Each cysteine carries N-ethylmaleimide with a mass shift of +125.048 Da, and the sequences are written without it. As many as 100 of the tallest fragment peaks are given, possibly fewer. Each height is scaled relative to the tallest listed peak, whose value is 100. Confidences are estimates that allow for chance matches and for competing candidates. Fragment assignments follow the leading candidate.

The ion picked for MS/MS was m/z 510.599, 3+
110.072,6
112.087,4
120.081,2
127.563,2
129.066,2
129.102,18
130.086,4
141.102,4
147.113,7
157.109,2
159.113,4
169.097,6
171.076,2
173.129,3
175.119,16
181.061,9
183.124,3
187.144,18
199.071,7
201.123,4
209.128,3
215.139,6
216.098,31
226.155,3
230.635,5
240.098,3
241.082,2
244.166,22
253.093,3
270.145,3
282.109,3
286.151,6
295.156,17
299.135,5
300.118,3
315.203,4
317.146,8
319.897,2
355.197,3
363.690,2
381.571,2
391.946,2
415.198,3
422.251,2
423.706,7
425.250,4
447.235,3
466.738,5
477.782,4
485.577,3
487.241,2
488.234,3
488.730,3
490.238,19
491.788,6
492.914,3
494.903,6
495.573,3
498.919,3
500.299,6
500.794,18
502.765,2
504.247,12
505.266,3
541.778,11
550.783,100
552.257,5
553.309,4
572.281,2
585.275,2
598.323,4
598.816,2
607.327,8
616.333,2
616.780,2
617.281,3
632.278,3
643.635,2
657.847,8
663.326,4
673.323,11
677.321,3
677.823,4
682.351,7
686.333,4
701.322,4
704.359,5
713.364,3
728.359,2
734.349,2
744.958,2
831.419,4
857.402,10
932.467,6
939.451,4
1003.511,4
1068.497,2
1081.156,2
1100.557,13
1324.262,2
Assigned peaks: 129.102: y1-H2O; 130.086: y1-NH3; 141.102: int PA-CO; 147.113: y1; 169.097: int PA; 187.144: int TL-CO; 199.071: b2-NH3; 215.139: int TL; 216.098: b2; 226.155: y2-H2O; 244.166: y2; 270.145: int PAT; 299.135: b3-H2O; 300.118: b3-NH3; 317.146: b3; 355.197: y3-H2O; 363.690: y6-H2O++; 466.738: y8++; 488.234: y4; 541.778: y10-H2O++; 550.783: y10++; 598.323: b6; 598.816: y11-NH3++; 607.327: y11++; 616.333: y5; 657.847: y12++; 713.364: y13-NH3++; 831.419: y7; 932.467: y8; 1003.511: y9; 1100.557: y10
Candidate: SQTLPATSQKDEPK
Reliability: 0.99
Molecular formula: C64H108N18O25
Calculated mass: 1528.7733 Da
Bonds covered: 10 of 13
Neutral mass: 1528.775 Da
Residues the ladder does not order: S1-Q2, S8-Q9, D11-E12

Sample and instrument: Derived from Drosophila melanogaster. Experimental condition: strain: S2R+; material: cells; genotype: control knockdown (lacZ dsRNA). Proteins were subjected to digestion with trypsin. Measured on Q Exactive Plus (HCD).